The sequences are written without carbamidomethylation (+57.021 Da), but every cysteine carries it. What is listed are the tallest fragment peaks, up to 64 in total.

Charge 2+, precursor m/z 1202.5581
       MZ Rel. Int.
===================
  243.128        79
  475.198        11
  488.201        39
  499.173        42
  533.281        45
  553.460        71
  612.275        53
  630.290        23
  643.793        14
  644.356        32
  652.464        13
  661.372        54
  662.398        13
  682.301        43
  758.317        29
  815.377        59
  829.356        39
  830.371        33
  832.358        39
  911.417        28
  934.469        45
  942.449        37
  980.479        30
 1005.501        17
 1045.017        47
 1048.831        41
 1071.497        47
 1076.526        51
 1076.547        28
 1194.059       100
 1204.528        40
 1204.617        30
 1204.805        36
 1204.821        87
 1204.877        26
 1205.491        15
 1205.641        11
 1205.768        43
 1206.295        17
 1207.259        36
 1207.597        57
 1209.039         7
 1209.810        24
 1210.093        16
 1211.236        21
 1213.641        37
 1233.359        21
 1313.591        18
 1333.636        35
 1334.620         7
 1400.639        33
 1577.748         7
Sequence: SNDGAALAELEEQAASADKPNFR
How sure: strong, 90%
Also possible: none
PTMs: none
Molecular formula: C100H158N30O39
Calculated monoisotopic mass: 2403.1302 Da
Cleavages seen: 10 of 22
Cleavage: one end was not made by the enzyme
Order taken from the database: S1-A5, A6-E9, S16-D18, P20-R23
Identified fragments: 499.173 b6-NH3; 533.281 y4; 644.356 y5-NH3; 661.372 y5; 682.301 b8-H2O; 829.356 b9; 934.469 y8; 942.449 b10; 980.479 y18(2+); 1005.501 y9; 1071.497 b11; 1076.547 y10; 1194.059 parent-NH3(2+); 1204.617 y11; 1333.636 y12

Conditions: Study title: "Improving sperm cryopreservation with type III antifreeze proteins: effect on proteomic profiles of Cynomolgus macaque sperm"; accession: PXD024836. The study asks how antifreeze protein III (AFP III) protects cynomolgus macaque sperm during cryopreservation. Sperm proteomes of three groups were compared: fresh sperm, sperm frozen-thawed without AFP III, and sperm frozen-thawed with 0.1 µg/ml AFP III. Conditions of this sample: organism: Macaca fascicularis; material: sperm. Proteins were proteolysed with trypsin. The instrument used was timsTOF Pro.